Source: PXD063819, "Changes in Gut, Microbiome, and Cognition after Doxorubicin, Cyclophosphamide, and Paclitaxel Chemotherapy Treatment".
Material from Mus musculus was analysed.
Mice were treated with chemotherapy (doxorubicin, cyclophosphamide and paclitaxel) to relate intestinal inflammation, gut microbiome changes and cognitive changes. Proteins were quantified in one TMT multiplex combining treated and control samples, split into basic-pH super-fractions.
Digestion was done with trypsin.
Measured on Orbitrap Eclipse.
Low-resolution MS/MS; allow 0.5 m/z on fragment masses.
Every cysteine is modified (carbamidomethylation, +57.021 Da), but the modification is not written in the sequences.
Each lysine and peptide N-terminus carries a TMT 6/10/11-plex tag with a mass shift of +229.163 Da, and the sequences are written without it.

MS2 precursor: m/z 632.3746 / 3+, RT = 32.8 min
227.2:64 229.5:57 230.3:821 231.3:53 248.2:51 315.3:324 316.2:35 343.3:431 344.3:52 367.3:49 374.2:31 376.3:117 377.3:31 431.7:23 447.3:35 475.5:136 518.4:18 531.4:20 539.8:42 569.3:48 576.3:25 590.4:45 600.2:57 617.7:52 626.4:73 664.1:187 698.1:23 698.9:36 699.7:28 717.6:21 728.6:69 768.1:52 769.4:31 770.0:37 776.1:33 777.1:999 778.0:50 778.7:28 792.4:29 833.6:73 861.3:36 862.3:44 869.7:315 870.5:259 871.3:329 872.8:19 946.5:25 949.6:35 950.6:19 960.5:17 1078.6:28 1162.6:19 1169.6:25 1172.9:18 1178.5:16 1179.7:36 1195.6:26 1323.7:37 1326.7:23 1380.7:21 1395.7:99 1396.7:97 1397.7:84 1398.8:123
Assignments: y1 +K (376.3); y2(2+) +K (367.3); y4 +SE (949.6); y4(2+) (475.5); y5 +E (1078.6); y5(2+) (539.8); y6 +T (1179.7); y6(2+) (590.4); y7 +F (1326.7); y7(2+) (664.1); y8(2+) +E (728.6); y9(2+) +P (777.1); b1 +L (343.3); b3 +PE (569.3); b6 +FTE (946.5); b8 +SE (1162.6); a1 (315.3); y1 M+1 (377.3); y4 M+1 (950.6)
Assignment: LPEFTESEKK
Est. probability: 99%
PTMs: only the fixed ones | Chemical formula: C78[13C]12H146N15[15N]3O25 | Precursor error: -0.0 ppm | Share of listed intensity explained: 43% | Bonds covered: 8 of 9 | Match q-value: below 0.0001 | Stretches of unproven order: S7-E8